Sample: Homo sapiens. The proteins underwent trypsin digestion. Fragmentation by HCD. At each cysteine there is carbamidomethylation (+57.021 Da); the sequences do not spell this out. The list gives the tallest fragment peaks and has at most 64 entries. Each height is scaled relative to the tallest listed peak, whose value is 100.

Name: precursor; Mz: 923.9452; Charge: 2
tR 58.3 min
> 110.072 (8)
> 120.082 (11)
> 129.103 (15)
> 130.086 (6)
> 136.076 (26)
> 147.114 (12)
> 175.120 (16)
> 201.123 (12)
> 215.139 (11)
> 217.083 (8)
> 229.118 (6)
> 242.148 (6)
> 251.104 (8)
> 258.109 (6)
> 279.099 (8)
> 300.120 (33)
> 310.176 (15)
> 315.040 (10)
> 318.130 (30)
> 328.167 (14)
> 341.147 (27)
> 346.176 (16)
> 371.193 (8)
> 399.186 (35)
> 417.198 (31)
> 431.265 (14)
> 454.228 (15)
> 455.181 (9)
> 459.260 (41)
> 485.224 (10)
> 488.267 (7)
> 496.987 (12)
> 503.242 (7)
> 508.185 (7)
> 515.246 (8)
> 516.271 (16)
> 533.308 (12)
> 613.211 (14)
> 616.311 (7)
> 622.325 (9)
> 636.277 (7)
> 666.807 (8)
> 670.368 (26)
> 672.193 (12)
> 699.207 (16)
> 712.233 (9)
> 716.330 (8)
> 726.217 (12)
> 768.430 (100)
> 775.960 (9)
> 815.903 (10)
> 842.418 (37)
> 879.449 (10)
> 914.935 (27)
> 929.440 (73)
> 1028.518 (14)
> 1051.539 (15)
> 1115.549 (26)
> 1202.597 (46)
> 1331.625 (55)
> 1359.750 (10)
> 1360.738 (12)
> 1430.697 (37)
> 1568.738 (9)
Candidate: TDTVVESSVSGDHSGTLR
Probability correct: 0.99
Mods: none
Monoisotopic mass: 1845.8704 Da
Precursor mass error: +2.9 ppm
Backbone bonds with an ion: 12 of 17
Protein's organism: Homo sapiens
Precursor neutral mass: 1845.876 Da
Stretches of unproven order: T1-D2, G11-D12, S14-L17
Annotation: 110.07 [H immonium]; 175.12 [y1]; 201.12 [internal TV]; 215.14 [internal TL]; 217.08 [b2]; 229.12 [internal VE]; 300.12 [b3-H2O]; 318.13 [b3]; 399.19 [b4-H2O]; 417.20 [b4]; 516.27 [b5]; 533.31 [y5]; 670.37 [y6]; 815.90 [y16^2+]; 842.42 [y8]; 914.94 [parent-H2O^2+]; 929.44 [y9]; 1028.52 [y10]; 1115.55 [y11]; 1202.60 [y12]; 1331.63 [y13]; 1430.70 [y14]